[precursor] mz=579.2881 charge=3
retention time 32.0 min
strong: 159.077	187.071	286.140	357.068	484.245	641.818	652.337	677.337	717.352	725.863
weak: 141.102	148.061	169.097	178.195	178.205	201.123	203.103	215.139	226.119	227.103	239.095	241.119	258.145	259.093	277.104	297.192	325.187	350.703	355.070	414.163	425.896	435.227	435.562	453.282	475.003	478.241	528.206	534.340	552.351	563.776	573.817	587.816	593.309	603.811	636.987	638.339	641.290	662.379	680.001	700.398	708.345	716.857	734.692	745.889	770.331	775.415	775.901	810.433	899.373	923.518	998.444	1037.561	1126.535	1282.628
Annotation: 725.863 y(13) 2+ | 484.245 y(13) 3+ | 187.071 b(2) | 677.337 y(12) 2+ | 717.352 y(13)-NH3 2+ | 159.077 a(2) | 286.140 b(3) | 641.818 y(11) 2+ | 1126.535 y(9) | 325.187 internal VPAG | 998.444 y(8) | 899.373 y(7) | 716.857 y(13)-H2O 2+ | 226.119 internal PAG | 528.206 y(4) | 414.163 y(3) | 169.097 internal PA | 259.093 y(2)-H2O | 258.145 a(3) | 770.331 y(6) | 552.351 internal PAGVKV | 641.290 y(5) | 1282.628 y(11) | 141.102 internal PA-CO | 563.776 y(9) 2+ | 277.104 y(2) | 148.061 y(1) | 453.282 internal PAGVK
Best candidate: DAVPAGVKVEEINHEE (99%)
Chemical formula: C74H118N20O28; Cleavages seen: 13 of 15; Protein's organism: Physcomitrium patens; Observed mass: 1734.842 Da; Residues whose order the peaks leave open: D1-A2, G6-V7

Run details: The sample was obtained from Physcomitrium patens. The peptides were analyzed without enzymatic digestion. Instrument: Q Exactive HF; fragmentation: HCD.